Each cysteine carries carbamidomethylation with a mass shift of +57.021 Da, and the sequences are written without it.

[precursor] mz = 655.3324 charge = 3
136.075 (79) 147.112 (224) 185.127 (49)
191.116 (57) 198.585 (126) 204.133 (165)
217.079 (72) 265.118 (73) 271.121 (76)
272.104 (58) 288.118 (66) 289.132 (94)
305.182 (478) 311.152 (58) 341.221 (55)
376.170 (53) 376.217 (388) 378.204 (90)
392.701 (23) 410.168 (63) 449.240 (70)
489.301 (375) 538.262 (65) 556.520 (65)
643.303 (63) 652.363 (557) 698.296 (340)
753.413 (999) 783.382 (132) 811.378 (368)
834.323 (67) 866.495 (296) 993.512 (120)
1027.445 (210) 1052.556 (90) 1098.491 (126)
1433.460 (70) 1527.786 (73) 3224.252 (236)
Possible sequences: {"CKFFDLTDALTYLATGK": "99%"}
Mods: only the fixed ones; Formula: C90H138N20O27S; Error: -0.4 ppm; Intensity explained: 84%; Bonds covered: 13 of 16; Protein: Ribitol kinase (SMACR_02408, A0A8S8ZFG8); Protein's organism: Sordaria macrospora; Stretches of unproven order: C1-K2, F3-D5
Annotated peaks:
ion	m/z
imm Y	136.075
y1+	147.112
internal-AL	185.127
y2+	204.133
internal-TD	217.079
internal-TY	265.118
b2-H2O+	271.121
b2-NH3+	272.104
internal-TDA	288.118
b2+	289.132
y3+	305.182
y4+	376.217
internal-LTY	378.204
internal-FFD	410.168
internal-ALTY	449.240
y5+	489.301
internal-KFFD	538.262
y6+	652.363
b5+	698.296
y7+	753.413
a6+	783.382
b6+	811.378
y8+	866.495
b8+	1027.445
y10+	1052.556
b9+	1098.491

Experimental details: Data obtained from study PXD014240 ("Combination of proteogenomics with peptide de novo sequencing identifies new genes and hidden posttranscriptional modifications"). Taxon: Sordaria macrospora. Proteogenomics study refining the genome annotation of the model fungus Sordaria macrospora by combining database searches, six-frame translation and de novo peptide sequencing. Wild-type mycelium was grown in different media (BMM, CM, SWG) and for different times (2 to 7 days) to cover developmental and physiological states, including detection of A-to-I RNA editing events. Sample conditions: strain: R19027 (wild type); genotype: wild type; genome: PRJNA391581; material: mycelium; time: 7 days; medium: BMM liquid medium; method: trypsin digestion, pH 8. The peptides result from digestion with trypsin.